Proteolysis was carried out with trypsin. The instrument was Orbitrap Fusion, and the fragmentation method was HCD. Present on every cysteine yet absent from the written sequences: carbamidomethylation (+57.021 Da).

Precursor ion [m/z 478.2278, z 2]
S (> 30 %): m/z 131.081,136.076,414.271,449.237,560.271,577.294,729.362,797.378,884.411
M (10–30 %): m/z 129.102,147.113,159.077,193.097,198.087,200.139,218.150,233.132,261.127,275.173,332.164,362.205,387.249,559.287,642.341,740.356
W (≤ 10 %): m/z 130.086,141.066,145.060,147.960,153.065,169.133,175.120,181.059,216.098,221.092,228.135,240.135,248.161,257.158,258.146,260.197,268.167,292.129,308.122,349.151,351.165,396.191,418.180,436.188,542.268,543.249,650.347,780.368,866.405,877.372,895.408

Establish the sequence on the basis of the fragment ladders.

The precursor sits at m/z 478.2278 with charge 2+, so the neutral mass is 954.441 Da.

y series read C-terminus first; origin at water plus a proton (19.018):
y1 147.113: +128.095 = K
y2 275.173: +128.060 = Q
y3 362.205: +87.032 = S
y4 449.237: +87.032 = S
y5 577.294: +128.057 = Q
y6 740.356: +163.062 = Y
y7 797.378: +57.022 = G
y8 884.411: +87.033 = S
Delta mass, final y ion to intact peptide (MH+): 71.04 = A

The b series is read from the N-terminus and starts from a proton (1.007):
b2 159.077: +158.070 = possibly A + S, or G + T (order not shown)
b3 216.098: +57.021 = G

For the matched peptide, ASGYQSSQK, the calculated mass is 954.441 Da.

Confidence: 99%
Annotated peaks:
129.102 y1-H2O
130.086 y1-NH3
131.081 a2
136.076 imm. Y
141.066 b2-H2O
145.060 int SG
147.113 y1
159.077 b2
193.097 int GY-CO
198.087 b3-H2O
216.098 b3
221.092 int GY
258.146 y2-NH3
275.173 y2
292.129 int YQ
308.122 int SGY
349.151 int GYQ
362.205 y3
449.237 y4
559.287 y5-H2O
560.271 y5-NH3
577.294 y5
740.356 y6
797.378 y7
866.405 y8-H2O
884.411 y8